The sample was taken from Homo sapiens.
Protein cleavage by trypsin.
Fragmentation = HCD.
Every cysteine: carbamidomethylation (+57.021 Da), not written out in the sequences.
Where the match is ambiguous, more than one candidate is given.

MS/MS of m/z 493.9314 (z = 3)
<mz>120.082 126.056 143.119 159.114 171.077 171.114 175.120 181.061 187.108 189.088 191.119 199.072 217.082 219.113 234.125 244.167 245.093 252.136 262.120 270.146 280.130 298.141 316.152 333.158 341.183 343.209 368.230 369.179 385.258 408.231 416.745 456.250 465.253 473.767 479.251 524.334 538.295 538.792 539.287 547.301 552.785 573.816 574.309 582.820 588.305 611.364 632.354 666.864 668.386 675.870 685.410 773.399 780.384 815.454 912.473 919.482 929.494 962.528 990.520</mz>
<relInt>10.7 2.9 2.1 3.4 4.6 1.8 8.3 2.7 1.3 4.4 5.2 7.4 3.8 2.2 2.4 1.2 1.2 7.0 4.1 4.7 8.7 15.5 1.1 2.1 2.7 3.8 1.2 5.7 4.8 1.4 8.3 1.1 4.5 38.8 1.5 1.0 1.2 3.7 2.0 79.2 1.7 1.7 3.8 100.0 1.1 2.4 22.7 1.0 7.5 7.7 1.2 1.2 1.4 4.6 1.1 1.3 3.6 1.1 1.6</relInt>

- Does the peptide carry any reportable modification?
  No, none to report.

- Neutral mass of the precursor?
  1478.772 Da [(m/z − 1.00728) × 3].

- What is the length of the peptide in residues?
  Its length is 13 residues.

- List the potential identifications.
  ESVAFNFGSRPLR
ID confidence: 99%

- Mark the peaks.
  582.820: y10(2+), 547.301: y9(2+), 473.767: y8(2+), 632.354: y11(2+), 298.141: b3-H2O, 120.082: Imm-F, 175.120: y1, 416.745: y7(2+), 675.870: y12(2+), 668.386: y6-NH3, 199.072: b2-H2O, 369.179: b4-H2O, 191.119: int AF-CO, 385.258: y3, 815.454: y7-NH3, 465.253: y8-NH3(2+), 189.088: a2, 262.120: int FN, 574.309: y10-NH3(2+), 217.082: b2, 343.209: y6(2+), 538.792: y9-NH3(2+), 929.494: y8-NH3, 159.114: int SV-CO, 234.125: int FN-CO, 611.364: y5-NH3, 219.113: int AF, 143.119: int VA-CO, 333.158: int AFN, 171.114: int VA, 573.816: y10-H2O(2+), 408.231: y7-NH3(2+), 187.108: int SV, 538.295: y9-H2O(2+), 685.410: y6, 368.230: y3-NH3, 316.152: b3, 666.864: y12-H2O(2+), 524.334: y4-NH3

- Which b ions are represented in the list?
  b2 and b3.

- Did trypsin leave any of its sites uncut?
  There are none.

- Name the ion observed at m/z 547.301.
  The peak at m/z 547.301 is the ion y9(2+), which here means the last 9 residues (FNFGSRPLR), charge 2+.